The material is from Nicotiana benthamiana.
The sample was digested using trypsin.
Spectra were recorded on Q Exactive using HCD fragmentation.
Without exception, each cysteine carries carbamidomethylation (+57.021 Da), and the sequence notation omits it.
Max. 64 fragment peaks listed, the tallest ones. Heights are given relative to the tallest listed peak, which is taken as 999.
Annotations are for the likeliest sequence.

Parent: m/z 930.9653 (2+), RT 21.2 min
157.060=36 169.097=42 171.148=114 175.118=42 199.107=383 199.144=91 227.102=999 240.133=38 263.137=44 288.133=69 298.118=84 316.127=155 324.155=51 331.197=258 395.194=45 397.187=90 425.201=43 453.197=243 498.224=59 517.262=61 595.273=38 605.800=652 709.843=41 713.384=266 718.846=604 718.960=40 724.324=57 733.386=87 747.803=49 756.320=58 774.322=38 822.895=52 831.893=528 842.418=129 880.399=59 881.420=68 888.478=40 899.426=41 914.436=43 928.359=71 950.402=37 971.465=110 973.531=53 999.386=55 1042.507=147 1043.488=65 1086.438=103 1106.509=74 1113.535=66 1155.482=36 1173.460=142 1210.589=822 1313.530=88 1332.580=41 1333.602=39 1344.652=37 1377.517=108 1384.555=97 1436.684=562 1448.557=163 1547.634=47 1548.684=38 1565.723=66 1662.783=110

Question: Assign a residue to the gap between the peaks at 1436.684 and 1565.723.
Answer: A difference of 129.039 is observed; it matches glutamate (E), residue mass 129.043.

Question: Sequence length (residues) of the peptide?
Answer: 18 residues.

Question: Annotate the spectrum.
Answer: {"int. PE": 227.102, "y12": 1210.589, "y12^2": 605.800, "y14^2": 718.846, "y14": 1436.684, "y16^2": 831.893, "int. PE-28": 199.107, "y7": 713.384, "y3": 331.197, "int. PEPE": 453.197, "y10": 1042.507, "y8": 842.418, "a2": 171.148, "y9": 971.465, "y16": 1662.783, "b2": 199.144, "y17^2": 881.420, "y15": 1565.723, "y11": 1113.535, "y5": 517.262, "y16-18^2": 822.895, "int. PEP": 324.155, "int. PEPA": 395.194, "int. PA": 169.097, "y14-18^2": 709.843, "int. PAA": 240.133, "y15-17": 1548.684, "int. PEPAAE": 595.273, "b13": 1344.652}

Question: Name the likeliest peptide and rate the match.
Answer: VVPEPEPAAEEPVGEPSK [0.99]

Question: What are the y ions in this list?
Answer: y3, y5, y7, y8, y9, y10, y11, y12, y14, y15, y16 and y17.

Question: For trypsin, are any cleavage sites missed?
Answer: No.